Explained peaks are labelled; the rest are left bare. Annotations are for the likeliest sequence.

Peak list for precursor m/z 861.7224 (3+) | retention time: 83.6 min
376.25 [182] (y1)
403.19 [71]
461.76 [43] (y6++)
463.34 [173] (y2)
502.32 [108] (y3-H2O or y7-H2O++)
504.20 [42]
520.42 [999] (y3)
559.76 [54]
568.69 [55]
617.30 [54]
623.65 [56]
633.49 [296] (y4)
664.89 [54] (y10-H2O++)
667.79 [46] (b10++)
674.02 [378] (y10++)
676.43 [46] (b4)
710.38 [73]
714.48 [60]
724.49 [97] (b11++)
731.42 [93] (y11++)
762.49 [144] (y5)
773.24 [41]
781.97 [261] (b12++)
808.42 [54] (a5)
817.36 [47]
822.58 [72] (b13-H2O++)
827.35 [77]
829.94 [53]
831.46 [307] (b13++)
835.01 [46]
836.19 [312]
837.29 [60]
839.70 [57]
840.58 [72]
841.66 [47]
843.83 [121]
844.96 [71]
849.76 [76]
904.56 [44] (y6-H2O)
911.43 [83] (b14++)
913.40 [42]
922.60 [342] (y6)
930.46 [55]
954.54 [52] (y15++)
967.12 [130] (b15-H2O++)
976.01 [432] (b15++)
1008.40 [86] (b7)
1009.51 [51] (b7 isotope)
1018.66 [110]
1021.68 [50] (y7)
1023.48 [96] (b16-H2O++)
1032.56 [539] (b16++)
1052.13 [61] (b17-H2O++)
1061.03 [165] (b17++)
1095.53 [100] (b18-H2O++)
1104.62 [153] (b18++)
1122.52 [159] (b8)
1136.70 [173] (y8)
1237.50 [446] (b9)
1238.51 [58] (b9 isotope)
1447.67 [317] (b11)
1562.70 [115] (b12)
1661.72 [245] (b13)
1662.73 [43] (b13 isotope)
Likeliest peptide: (+229.16)-HTGC(+47.98)C(+57.02)GDNDPIDVC(+57.02)EIGSK(+229.16)
Confidence: 0.85
Precursor error: +0.0 ppm
Explained intensity: 81%
Source protein: Inorganic pyrophosphatase (PPA1, Q15181)
Neutral mass: 2582.145 Da

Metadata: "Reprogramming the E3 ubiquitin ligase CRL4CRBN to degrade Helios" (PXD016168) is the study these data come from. Sample: Homo sapiens. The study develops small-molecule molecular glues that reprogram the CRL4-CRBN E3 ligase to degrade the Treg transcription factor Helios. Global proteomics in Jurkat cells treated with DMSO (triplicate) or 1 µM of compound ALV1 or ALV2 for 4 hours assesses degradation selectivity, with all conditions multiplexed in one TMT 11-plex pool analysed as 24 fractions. Recorded for this sample: run type: fraction series; strain: Jurkat; material: cells; health: T-cell acute lymphoblastic leukemia cell line; time: 4 hours; tmt channels: vehicle (DMSO) x3, ALV1 1 µM, ALV2 1 µM; fraction: 16. The protease here was trypsin. Tandem mass spectra were obtained on Orbitrap Fusion Lumos by means of CID fragmentation. Fragments were measured at unit resolution, so match them within 0.5 m/z.